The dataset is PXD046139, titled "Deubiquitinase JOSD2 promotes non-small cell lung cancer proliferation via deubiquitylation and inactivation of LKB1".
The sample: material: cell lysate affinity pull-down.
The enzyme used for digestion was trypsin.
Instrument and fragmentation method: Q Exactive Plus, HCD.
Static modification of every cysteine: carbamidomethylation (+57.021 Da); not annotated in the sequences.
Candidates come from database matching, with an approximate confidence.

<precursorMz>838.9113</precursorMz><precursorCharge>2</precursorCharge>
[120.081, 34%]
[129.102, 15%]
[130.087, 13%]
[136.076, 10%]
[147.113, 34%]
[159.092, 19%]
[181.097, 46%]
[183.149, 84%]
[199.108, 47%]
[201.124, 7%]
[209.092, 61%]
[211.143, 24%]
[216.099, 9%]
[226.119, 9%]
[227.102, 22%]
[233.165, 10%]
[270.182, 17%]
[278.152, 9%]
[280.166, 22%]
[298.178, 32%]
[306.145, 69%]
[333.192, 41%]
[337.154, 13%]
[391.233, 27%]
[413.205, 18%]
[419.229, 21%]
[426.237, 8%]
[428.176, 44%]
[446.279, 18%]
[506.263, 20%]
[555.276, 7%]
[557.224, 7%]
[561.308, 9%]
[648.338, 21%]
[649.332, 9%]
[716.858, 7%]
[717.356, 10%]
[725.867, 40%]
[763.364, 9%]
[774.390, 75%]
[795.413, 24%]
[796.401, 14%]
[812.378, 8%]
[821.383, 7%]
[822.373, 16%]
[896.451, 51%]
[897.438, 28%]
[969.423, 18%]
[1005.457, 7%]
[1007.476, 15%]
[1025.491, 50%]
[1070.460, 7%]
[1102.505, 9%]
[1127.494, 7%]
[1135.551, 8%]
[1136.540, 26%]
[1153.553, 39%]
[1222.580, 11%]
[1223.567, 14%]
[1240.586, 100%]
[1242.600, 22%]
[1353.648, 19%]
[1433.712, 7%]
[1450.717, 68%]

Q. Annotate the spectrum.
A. y(1) +K at 147.113, y(2) +W at 333.192, y(3) +L at 446.279, y(4) +D at 561.308, y(5) +S at 648.338, y(6) +F at 795.413, y(7) +T at 896.451, y(8) +E at 1025.491, y(9) +Q at 1153.553, y(10) +S at 1240.586, y(11) +L at 1353.648, y(12) +P at 1450.717, y(12)^2 at 725.867, y(13)^2 +P at 774.390, b(2) +EP at 227.102, y(1)-H2O at 129.102, y(1)-NH3 at 130.087, y(8)-H2O at 1007.476, y(9)-H2O at 1135.551, y(9)-NH3 at 1136.540, y(10)-H2O at 1222.580, y(10)-NH3 at 1223.567, y(12)-NH3 at 1433.712, y(12)-H2O^2 at 716.858, y(12)-NH3^2 at 717.356, b(2)-H2O at 209.092, b(3)-H2O at 306.145, b(4)-H2O at 419.229, b(5)-H2O at 506.263, b(7)-H2O at 763.364, a(2) at 199.108, internal-PL-CO at 183.149, internal-LS at 201.124, internal-PL at 211.143, internal-SQ at 216.099, internal-PLS-H2O at 280.166, internal-PLS at 298.178, internal-PLSQ at 426.237, internal-PLSQE at 555.276, imm(F) at 120.081, imm(W) at 159.092

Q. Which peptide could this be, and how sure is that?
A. EPPLSQETFSDLWK (confident)

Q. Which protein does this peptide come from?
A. Cellular tumor antigen p53 (TP53, P04637), residues 11 to 24.